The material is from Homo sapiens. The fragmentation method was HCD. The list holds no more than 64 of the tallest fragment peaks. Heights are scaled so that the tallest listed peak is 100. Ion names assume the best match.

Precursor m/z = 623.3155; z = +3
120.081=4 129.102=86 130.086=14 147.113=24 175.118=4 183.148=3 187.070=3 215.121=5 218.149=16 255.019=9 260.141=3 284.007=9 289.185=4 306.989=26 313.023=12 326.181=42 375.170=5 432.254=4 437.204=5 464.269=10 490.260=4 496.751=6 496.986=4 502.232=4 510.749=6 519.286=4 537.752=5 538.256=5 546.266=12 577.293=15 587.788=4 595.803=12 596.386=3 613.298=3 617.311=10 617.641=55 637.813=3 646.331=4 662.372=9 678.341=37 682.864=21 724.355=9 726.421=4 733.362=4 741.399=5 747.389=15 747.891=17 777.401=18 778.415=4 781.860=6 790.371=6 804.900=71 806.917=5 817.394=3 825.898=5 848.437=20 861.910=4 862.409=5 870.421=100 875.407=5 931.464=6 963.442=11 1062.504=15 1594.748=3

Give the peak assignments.
ion	m/z
imm. F	120.08
y1-H2O	129.10
y1-NH3	130.09
y1	147.11
y2	218.15
b2	260.14
y3	289.19
b3	375.17
y5	490.26
b8-NH3^2	502.23
b8^2	510.75
b9-NH3^2	537.75
b9-NH3^2+i	538.26
b9^2	546.27
y6	577.29
b10^2	595.80
precursor-H2O^3	617.31
precursor-NH3^3	617.64
b11-NH3^2	637.81
b11^2	646.33
y7	678.34
y13^2	682.86
b13-H2O^2	724.36
b13^2	733.36
y14^2	747.39
y14^2+i	747.89
y8	777.40
b14-NH3^2	781.86
b14^2	790.37
y15^2	804.90
b15-NH3^2	817.39
b15^2	825.90
y9	848.44
y16-NH3^2	861.91
y16-NH3^2+i	862.41
y16^2	870.42

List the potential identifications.
KMDENRFVAVTSSNAAK (secure, 99%)

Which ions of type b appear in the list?
b2, b3, b8, b9, b10, b11, b13, b14 and b15.

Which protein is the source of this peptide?
Dihydropyrimidinase-related protein 5 (DPYSL5, Q9BPU6), residues 367 to 383.